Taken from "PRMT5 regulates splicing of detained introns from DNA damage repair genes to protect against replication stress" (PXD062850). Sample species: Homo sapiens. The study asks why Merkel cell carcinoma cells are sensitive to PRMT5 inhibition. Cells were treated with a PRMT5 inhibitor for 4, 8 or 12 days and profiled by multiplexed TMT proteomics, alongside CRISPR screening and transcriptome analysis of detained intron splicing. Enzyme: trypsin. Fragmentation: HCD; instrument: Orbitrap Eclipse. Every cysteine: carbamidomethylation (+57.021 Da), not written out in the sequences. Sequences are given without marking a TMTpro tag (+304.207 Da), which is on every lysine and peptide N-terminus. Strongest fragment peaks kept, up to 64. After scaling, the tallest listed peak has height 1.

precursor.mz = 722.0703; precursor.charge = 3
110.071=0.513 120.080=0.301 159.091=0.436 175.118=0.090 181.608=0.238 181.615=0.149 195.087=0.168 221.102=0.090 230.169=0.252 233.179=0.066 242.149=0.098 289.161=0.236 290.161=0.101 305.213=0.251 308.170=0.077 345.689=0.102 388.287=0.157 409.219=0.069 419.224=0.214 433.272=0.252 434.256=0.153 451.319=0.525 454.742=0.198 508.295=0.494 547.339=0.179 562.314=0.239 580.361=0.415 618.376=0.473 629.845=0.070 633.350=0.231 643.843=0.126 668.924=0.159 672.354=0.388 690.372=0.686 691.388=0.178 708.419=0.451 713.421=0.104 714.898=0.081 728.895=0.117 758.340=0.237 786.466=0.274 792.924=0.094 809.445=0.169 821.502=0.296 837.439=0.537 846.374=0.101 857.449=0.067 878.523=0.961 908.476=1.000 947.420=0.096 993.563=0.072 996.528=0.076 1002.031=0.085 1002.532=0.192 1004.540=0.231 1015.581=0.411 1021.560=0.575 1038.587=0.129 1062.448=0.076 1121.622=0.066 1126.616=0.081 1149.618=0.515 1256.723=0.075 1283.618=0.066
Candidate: QEAGFALQHGLQEK, probability 0.99
Formula: C84[13C]14H156N22[15N]4O28
Share of listed intensity explained: 68%
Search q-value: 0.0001
Peak labels: 110.071: H immonium; 120.080: F immonium; 195.087: int(HG); 242.149: int(LQ); 305.213: intact tag; 308.170: int(HGL); 433.272: b1; 451.319: y1; 508.295: y6++; 562.314: b2; 580.361: y2; 633.350: b3; 643.843: b9++; 672.354: b10++; 690.372: b4; 691.388: y3-NH3; 708.419: y3; 728.895: b11++; 792.924: b12++; 809.445: a5; 821.502: y4; 837.439: b5; 857.449: b13++; 878.523: y5; 908.476: b6; 993.563: a7; 1004.540: b7-NH3; 1015.581: y6; 1021.560: b7; 1121.622: a8; 1126.616: y7-NH3; 1149.618: b8; 1256.723: y8